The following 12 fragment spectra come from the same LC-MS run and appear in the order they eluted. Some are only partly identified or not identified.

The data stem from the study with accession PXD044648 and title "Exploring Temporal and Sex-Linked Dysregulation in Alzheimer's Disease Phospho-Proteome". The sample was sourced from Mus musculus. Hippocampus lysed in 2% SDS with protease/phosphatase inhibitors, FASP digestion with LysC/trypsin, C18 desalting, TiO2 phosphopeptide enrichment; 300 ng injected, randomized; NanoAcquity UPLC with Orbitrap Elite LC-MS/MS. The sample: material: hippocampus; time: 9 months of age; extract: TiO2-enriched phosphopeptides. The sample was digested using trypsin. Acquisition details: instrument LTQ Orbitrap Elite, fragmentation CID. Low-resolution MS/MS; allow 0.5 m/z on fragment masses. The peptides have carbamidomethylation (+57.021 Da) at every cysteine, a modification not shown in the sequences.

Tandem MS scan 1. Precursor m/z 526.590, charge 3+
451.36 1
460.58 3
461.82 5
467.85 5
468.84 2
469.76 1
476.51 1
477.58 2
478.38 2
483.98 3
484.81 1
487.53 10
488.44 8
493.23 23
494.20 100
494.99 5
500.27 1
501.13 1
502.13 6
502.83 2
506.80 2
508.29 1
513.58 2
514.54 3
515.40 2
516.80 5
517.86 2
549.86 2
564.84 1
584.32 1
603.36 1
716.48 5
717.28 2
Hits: not identified

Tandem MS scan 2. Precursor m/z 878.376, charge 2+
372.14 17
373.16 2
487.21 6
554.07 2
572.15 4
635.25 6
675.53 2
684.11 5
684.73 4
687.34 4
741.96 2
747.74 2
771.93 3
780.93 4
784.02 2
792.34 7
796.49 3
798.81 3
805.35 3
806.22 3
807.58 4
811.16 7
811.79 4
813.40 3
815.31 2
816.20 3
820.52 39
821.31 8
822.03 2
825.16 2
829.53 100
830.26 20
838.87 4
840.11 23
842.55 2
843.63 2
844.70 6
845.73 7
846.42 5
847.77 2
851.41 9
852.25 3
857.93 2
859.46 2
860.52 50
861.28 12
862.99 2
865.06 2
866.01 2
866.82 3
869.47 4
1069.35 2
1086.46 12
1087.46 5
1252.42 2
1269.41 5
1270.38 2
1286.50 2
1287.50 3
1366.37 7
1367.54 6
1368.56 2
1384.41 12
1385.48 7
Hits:
* ATTDNS(+79.97)PSSKAEDGPAK 0.95
Fragment matches:
* 372.14 = y4
* 487.21 = y5
* 687.34 = y7
* 815.31 = y8
* 1086.46 = y11
* 792.34 = y15^2
* 1069.35 = b10
* 1269.41 = b12
* 1384.41 = b13
* 572.15 = b6-98
* 1252.42 = b12-17
* 1286.50 = b13-98
* 1366.37 = b13-18
* 829.53 = p-98^2
* 869.47 = p-18^2
* 373.16 = y4 13C
* 1087.46 = y11 13C
* 1270.38 = b12 13C
* 1385.48 = b13 13C

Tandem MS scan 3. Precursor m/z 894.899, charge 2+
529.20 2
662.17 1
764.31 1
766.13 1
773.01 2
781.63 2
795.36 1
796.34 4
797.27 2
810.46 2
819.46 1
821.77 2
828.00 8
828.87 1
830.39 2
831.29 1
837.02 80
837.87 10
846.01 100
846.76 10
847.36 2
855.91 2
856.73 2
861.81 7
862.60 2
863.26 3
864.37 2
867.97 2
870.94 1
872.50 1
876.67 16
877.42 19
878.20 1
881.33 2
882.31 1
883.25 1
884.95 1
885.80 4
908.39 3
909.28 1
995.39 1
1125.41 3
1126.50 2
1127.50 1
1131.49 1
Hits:
* EEQELHDIHS(+79.97)TRSK 0.40
* EEQELHDIHSTRS(+79.97)K 0.30
* EEQELHDIHST(+79.97)RSK 0.20
The doubt is over which residue is modified.
Fragment matches, taking the likeliest candidate:
* 908.39 = y7
* 830.39 = y13^2
* 881.33 = b7
* 810.46 = y7-98
* 863.26 = b7-18
* 773.01 = b13-98^2
* 846.01 = p-98^2
* 885.80 = p-18^2
* 882.31 = b7 13C
* 909.28 = y7 13C

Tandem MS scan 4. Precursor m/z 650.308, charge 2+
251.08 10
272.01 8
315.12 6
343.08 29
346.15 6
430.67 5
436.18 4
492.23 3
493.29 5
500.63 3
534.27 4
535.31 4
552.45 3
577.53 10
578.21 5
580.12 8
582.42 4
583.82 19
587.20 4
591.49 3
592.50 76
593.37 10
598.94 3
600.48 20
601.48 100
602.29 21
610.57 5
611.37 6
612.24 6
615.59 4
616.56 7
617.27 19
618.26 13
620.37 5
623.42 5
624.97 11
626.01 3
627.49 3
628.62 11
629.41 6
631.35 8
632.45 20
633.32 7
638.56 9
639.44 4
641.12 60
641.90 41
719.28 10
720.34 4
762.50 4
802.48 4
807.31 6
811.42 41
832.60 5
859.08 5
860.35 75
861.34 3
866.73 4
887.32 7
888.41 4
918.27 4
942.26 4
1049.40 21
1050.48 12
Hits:
* HLLET(+79.97)HSSPAK 0.45
* HLLETHSS(+79.97)PAK 0.30
* HLLETHS(+79.97)SPAK 0.20
The doubt is over which residue is modified.
Fragment matches, taking the likeliest candidate:
* 315.12 = y3
* 807.31 = y7
* 1049.40 = y9
* 251.08 = b2
* 493.29 = b4
* 811.42 = b6
* 577.53 = b10^2
* 918.27 = y8-18
* 346.15 = b3-18
* 887.32 = b8-98
* 601.48 = p-98^2
* 641.12 = p-18^2
* 888.41 = b8-98 13C
* 1050.48 = y9 13C

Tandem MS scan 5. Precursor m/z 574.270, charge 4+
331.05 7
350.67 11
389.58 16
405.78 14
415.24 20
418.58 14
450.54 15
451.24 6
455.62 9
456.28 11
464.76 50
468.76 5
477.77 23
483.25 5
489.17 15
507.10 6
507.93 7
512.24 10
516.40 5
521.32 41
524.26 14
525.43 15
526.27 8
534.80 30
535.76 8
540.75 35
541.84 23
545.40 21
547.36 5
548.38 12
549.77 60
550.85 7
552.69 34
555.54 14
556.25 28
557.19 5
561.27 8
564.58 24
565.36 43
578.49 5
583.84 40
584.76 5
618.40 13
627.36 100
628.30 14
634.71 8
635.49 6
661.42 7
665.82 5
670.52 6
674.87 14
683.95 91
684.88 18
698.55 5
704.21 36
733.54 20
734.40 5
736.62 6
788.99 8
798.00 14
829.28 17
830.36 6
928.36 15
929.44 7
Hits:
* SPERTEEVLSPDGSPSKS(+79.97)PSK 0.35
* SPERTEEVLSPDGSPS(+79.97)KSPSK 0.30
* SPERTEEVLSPDGS(+79.97)PSKSPSK 0.30
The doubt is over which residue is modified.
Fragment matches, taking the likeliest candidate:
* 331.05 = y3
* 405.78 = y7^2
* 477.77 = y9^2
* 583.84 = y11^2
* 627.36 = y12^2
* 683.95 = y13^2
* 733.54 = y14^2
* 798.00 = y15^2
* 704.21 = y19^3
* 350.67 = b6^2
* 829.28 = b7
* 415.24 = b7^2
* 928.36 = b8
* 464.76 = b8^2
* 521.32 = b9^2
* 578.49 = y12-98^2
* 534.80 = y11-98^2 or y10^2
* 549.77 = p-98^4
* 830.36 = b7 13C
* 929.44 = b8 13C

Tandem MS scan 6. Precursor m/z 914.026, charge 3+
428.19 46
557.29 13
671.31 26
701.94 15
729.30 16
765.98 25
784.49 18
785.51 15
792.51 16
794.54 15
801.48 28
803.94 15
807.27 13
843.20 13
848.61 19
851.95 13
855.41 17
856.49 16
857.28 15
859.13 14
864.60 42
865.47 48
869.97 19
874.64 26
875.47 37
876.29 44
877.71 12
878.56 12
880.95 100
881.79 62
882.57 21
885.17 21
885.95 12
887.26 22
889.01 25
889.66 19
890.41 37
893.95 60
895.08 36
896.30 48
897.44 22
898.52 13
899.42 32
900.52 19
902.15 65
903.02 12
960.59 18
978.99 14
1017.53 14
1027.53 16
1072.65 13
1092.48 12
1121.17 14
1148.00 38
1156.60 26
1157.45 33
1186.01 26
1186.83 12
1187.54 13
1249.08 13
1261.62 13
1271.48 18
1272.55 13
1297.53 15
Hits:
* EKS(+79.97)S(+79.97)DDTTDAQMDEQDLNEPLAK 0.35
* EKSS(+79.97)DDTT(+79.97)DAQMDEQDLNEPLAK 0.15
* EKS(+79.97)SDDTT(+79.97)DAQMDEQDLNEPLAK 0.15
* EKSS(+79.97)DDT(+79.97)TDAQMDEQDLNEPLAK 0.10
The doubt is over which residue is modified.
Fragment matches, taking the likeliest candidate:
* 428.19 = y4
* 557.29 = y5
* 671.31 = y6
* 784.49 = y7
* 899.42 = y8
* 1027.53 = y9
* 1271.48 = y11
* 701.94 = y12^2
* 765.98 = y13^2
* 801.48 = y14^2
* 859.13 = y15^2
* 1017.53 = y18^2
* 978.99 = b16^2
* 1092.48 = b18^2
* 1121.17 = b9-18
* 1148.00 = b19-18^2
* 792.51 = y14-18^2 or b13^2
* 1156.60 = y10 or b20-98^2
* 880.95 = p-98^3
* 900.52 = y8 13C
* 1272.55 = y11 13C

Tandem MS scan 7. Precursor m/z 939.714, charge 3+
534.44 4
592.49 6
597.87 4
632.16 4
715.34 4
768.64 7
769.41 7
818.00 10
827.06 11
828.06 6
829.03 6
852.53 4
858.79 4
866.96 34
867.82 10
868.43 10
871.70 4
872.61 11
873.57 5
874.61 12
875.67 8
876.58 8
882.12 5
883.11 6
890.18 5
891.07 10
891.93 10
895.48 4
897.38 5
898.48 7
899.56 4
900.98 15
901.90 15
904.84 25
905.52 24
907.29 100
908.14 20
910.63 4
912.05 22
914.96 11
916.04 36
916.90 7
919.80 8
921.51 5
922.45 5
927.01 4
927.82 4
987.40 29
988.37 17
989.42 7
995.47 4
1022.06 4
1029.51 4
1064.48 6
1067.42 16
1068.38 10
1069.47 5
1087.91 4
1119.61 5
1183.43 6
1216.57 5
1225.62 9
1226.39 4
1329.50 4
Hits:
* DENERAS(+79.97)LS(+79.97)PMDEPVPDSESPVEK 0.85
Fragment matches:
* 987.40 = y9
* 912.05 = y16^2
* 715.34 = b6
* 995.47 = b8
* 818.00 = b13^2
* 916.04 = b15^2
* 1022.06 = b17^2
* 897.38 = b8-98
* 1064.48 = b9-98
* 907.29 = p-98^3
* 988.37 = y9 13C

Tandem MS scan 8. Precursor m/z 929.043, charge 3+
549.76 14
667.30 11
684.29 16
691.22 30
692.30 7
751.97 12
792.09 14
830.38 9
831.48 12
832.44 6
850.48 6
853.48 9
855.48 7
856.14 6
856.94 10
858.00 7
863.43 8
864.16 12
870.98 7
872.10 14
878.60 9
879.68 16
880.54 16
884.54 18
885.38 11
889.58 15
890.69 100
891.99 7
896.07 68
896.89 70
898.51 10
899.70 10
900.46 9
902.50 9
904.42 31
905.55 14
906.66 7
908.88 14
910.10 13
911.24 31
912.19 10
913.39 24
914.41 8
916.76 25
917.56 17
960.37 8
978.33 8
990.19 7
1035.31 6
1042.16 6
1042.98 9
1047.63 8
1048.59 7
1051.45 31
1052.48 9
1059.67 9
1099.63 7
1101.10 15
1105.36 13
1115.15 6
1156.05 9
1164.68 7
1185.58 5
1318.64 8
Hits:
* QSQIQVFEDGADTTS(+79.97)PET(+79.97)PDSSASK 0.45
* QSQIQVFEDGADT(+79.97)TSPET(+79.97)PDSSASK 0.10
* QSQIQVFEDGADTT(+79.97)SPET(+79.97)PDSSASK 0.10
* QSQIQVFEDGADT(+79.97)TS(+79.97)PETPDSSASK 0.10
The doubt is over which residue is modified.
Fragment matches, taking the likeliest candidate:
* 691.22 = y7
* 872.10 = y8
* 549.76 = y10^2
* 792.09 = y14^2
* 856.14 = y16^2
* 913.39 = y17^2
* 1051.45 = y19^2
* 1101.10 = y20^2
* 684.29 = b6
* 831.48 = b7
* 960.37 = b8
* 1318.64 = b12
* 904.42 = y17-18^2
* 667.30 = b6-17
* 1185.58 = b11-18
* 751.97 = b14-18^2
* 896.07 = p-98^3
* 692.30 = y7 13C
* 832.44 = b7 13C

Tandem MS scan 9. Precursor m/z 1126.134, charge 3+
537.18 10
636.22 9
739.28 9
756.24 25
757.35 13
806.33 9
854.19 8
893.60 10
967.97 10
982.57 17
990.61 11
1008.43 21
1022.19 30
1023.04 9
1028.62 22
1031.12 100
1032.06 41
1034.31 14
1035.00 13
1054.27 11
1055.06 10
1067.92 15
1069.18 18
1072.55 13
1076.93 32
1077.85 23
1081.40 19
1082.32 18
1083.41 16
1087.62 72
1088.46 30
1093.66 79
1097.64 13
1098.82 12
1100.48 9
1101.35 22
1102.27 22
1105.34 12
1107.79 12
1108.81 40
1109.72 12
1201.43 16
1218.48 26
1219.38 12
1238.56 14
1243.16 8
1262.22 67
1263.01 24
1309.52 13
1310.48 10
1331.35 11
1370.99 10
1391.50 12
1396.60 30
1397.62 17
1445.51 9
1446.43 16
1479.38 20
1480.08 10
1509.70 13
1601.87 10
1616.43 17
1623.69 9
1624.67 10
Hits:
* CDGS(+79.97)PRTPPST(+79.97)PPATANLSADDDFQNTDLR 0.35
* CDGS(+79.97)PRTPPS(+79.97)TPPATANLSADDDFQNTDLR 0.25
* CDGSPRT(+79.97)PPST(+79.97)PPATANLSADDDFQNTDLR 0.10
* CDGSPRT(+79.97)PPS(+79.97)TPPATANLSADDDFQNTDLR 0.05
The doubt is over which residue is modified.
Fragment matches, taking the likeliest candidate:
* 893.60 = y7
* 1008.43 = y8
* 1238.56 = y10
* 1309.52 = y11
* 1396.60 = y12
* 1509.70 = y13
* 1623.69 = y14
* 1031.12 = y19^2
* 1262.22 = y23^2
* 854.19 = b7
* 1601.87 = b29^2
* 1022.19 = y19-18^2
* 1072.55 = y20-98^2
* 1218.48 = b11-98
* 1331.35 = b25-98^2
* 756.24 = b7-98 or b13^2
* 1093.66 = p-98^3
* 1219.38 = b11-98 13C
* 1310.48 = y11 13C
* 1397.62 = y12 13C
* 1624.67 = y14 13C

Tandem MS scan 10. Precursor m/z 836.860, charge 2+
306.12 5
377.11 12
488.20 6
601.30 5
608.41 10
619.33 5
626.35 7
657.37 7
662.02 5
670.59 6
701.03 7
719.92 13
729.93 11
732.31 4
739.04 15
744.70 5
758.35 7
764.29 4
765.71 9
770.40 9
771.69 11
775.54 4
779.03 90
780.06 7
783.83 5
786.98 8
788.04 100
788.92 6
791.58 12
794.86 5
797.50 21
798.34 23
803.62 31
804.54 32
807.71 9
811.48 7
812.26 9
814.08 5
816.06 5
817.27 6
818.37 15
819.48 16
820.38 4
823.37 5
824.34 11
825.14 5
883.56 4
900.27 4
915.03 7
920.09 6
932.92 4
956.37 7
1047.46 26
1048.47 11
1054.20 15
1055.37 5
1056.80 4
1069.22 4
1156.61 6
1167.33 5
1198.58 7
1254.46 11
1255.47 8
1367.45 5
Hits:
* YAALSLS(+79.97)ETS(+79.97)LTEK 0.70
* YAALSLS(+79.97)ET(+79.97)SLTEK 0.10
* YAALSLS(+79.97)ETSLT(+79.97)EK 0.10
* YAALSLSET(+79.97)S(+79.97)LTEK 0.05
The doubt is over which residue is modified.
Fragment matches, taking the likeliest candidate:
* 377.11 = y3
* 657.37 = y5
* 758.35 = y6
* 1054.20 = y8
* 1167.33 = y9
* 1254.46 = y10
* 1367.45 = y11
* 719.92 = y12^2
* 306.12 = b3
* 619.33 = b6
* 956.37 = y8-98
* 1069.22 = y9-98
* 1156.61 = y10-98
* 488.20 = b5-18
* 601.30 = b6-18
* 817.27 = b8-98
* 1198.58 = b11-98
* 788.04 = p-98^2
* 1055.37 = y8 13C
* 1255.47 = y10 13C

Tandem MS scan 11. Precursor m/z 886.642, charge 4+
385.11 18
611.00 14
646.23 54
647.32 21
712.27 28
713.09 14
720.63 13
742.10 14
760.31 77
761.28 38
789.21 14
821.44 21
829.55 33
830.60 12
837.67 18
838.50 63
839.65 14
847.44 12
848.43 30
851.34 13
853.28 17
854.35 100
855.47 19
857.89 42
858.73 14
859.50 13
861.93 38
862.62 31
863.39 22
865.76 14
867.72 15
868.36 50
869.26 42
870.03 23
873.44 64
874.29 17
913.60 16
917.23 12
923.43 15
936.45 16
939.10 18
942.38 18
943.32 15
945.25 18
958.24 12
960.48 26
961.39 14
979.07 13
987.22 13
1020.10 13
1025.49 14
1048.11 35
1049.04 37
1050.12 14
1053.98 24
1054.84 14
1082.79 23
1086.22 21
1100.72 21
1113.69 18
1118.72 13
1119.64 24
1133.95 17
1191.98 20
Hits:
* AELAPETTET(+79.97)PVET(+79.97)PETVQATDLSLNPEEGSK 0.45
* AELAPETTET(+79.97)PVETPETVQAT(+79.97)DLSLNPEEGSK 0.10
* AELAPETTETPVET(+79.97)PETVQAT(+79.97)DLSLNPEEGSK 0.05
* AELAPETT(+79.97)ETPVET(+79.97)PETVQATDLSLNPEEGSK 0.05
The doubt is over which residue is modified.
Fragment matches, taking the likeliest candidate:
* 646.23 = y6
* 760.31 = y7
* 873.44 = y8
* 960.48 = y9
* 958.24 = y18^2
* 385.11 = b4
* 712.27 = b7
* 942.38 = b9
* 979.07 = b17^2
* 1025.49 = b10-98
* 861.93 = p-98^4
* 647.32 = y6 13C
* 713.09 = b7 13C
* 761.28 = y7 13C
* 874.29 = y8 13C
* 961.39 = y9 13C

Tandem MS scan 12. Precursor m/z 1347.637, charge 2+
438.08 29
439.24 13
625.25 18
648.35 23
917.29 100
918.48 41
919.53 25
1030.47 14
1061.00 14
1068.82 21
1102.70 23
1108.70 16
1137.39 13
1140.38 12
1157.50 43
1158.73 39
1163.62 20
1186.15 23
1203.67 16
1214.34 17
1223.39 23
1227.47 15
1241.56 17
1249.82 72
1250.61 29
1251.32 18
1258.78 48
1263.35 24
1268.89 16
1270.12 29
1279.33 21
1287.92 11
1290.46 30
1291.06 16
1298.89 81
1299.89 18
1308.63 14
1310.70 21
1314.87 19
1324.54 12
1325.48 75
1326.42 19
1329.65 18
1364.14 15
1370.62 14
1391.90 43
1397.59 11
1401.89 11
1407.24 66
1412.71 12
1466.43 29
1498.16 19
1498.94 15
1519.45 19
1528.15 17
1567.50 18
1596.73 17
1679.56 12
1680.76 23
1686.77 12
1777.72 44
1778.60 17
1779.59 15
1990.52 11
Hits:
* GIPLPTGDT(+79.97)S(+79.97)PEPELLPGDPLPPPK 0.60
* GIPLPT(+79.97)GDTS(+79.97)PEPELLPGDPLPPPK 0.20
The doubt is over which residue is modified.
Fragment matches, taking the likeliest candidate:
* 648.35 = y6
* 917.29 = y9
* 1030.47 = y10
* 1157.50 = y21^2
* 1325.48 = b12
* 1777.72 = b16
* 1270.12 = y24-98^2
* 1227.47 = b12-98
* 1324.54 = b13-98
* 1108.70 = y21-98^2 or y20^2
* 1298.89 = p-98^2
* 918.48 = y9 13C
* 1326.42 = b12 13C
* 1778.60 = b16 13C